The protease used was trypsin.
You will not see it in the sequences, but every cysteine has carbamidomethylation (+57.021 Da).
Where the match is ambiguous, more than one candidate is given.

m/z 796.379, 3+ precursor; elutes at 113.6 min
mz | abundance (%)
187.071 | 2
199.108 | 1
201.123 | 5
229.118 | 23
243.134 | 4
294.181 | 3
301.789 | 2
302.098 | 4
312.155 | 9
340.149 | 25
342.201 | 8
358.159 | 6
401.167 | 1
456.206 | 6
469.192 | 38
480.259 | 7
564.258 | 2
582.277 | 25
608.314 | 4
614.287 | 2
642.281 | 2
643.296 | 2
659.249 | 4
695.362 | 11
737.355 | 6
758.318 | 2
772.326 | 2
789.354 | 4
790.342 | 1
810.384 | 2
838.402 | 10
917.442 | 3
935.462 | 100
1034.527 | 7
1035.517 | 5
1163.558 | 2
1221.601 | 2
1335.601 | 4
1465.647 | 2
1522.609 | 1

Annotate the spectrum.
ion	m/z
y2 +FK	294.18
y3 +W	480.26
y4 +Q	608.31
y5 +E	737.36
y6 +T	838.40
y7 +P	935.46
y8 +V	1034.53
y9 +E	1163.56
y11 +DG	1335.60
b3 +[Gln->pyro-Glu]-QEV	340.15
b4 +E	469.19
b5 +L	582.28
b6 +I	695.36
b7 +D	810.38
y7-H2O	917.44
b5-H2O	564.26
a3	312.16
int GE	187.07
int PT	199.11
int EV-CO	201.12
int EV	229.12
int EL	243.13
int EDG	302.10
int VEL	342.20
int EVE	358.16
int DGEV	401.17
int PTEQ	456.21
int PTEQWF	789.35

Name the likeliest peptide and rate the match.
#1 [Gln->pyro-Glu]-QEVELIDLEDGEVPTEQWFK (99%)

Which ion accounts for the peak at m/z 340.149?
The m/z 340.149 peak is b3, meaning the first 3 residues (QEV), charge 1+.

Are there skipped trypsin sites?
None were missed.

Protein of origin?
UBA domain-containing protein (SMACR_07551, A0A8S8ZZB0), residues 638 to 657.